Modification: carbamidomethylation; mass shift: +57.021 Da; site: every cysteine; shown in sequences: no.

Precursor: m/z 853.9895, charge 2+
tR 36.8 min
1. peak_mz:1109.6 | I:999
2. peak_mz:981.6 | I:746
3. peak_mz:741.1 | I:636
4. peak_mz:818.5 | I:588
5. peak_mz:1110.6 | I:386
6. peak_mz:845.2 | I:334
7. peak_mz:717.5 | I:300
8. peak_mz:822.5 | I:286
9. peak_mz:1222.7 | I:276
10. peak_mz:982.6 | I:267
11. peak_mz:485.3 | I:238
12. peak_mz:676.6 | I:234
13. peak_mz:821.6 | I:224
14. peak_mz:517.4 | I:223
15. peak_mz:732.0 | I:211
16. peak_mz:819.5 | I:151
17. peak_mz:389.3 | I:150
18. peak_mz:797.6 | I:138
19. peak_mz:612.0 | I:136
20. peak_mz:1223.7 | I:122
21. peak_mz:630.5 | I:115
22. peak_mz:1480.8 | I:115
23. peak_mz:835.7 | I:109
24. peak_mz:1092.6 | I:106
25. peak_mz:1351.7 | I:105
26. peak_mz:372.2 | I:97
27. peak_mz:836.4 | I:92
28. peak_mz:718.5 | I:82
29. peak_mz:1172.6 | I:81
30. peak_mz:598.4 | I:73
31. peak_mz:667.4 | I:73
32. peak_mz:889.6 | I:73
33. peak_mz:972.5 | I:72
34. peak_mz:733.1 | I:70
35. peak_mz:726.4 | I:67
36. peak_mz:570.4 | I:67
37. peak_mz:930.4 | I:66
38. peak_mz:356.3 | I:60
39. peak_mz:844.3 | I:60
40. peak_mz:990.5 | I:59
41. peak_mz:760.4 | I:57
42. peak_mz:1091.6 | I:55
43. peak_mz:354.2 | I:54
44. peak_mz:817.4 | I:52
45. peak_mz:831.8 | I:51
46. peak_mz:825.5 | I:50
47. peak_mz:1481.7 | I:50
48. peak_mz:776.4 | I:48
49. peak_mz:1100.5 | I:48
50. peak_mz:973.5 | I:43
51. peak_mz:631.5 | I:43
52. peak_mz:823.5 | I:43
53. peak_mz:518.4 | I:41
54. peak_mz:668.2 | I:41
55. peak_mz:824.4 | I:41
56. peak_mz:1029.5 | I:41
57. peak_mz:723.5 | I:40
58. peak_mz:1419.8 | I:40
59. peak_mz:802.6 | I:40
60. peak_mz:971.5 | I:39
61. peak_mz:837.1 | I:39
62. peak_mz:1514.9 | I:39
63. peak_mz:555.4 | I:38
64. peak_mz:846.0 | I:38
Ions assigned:
389.3,y3 +TIR
517.4,y4 +K
630.5,y5 +I
717.5,y6 +S
818.5,y7 +T
981.6,y8 +Y
1109.6,y9 +Q
555.4,y9²⁺
1222.7,y10 +I
612.0,y10²⁺
1351.7,y11 +E
676.6,y11²⁺
1480.8,y12 +E
741.1,y12²⁺
797.6,y13²⁺ +I
356.3,b3 +LIE
485.3,b4 +E
598.4,b5 +I
726.4,b6 +Q
889.6,b7 +Y
990.5,b8 +T
1419.8,b12
372.2,y3-NH3
1091.6,y9-H2O
1092.6,y9-NH3
667.4,y11-H2O²⁺
732.0,y12-H2O²⁺
972.5,b8-H2O
1172.6,b10-H2O
1514.9,b13-H2O
570.4,a5
845.2,precursor-H2O²⁺
518.4,y4 13C
631.5,y5 13C
718.5,y6 13C
819.5,y7 13C
982.6,y8 13C
1110.6,y9 13C
1223.7,y10 13C
1481.7,y12 13C
Putative peptide: LIEEIQYTSIKTIR
Chance of being right: 0.99
Elemental formula: C77H131N19O24; Theoretical neutral mass: 1705.9614 Da; Cleavages seen: 12 of 13; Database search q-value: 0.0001; Stretches of unproven order: I13-R14

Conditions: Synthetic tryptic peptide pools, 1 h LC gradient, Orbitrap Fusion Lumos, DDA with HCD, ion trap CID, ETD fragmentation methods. The sample: run type: standard; material: synthetic tryptic peptide pool. The method of fragmentation was CID. Fragment tolerance: 0.5 m/z. The peptides are synthetic standards.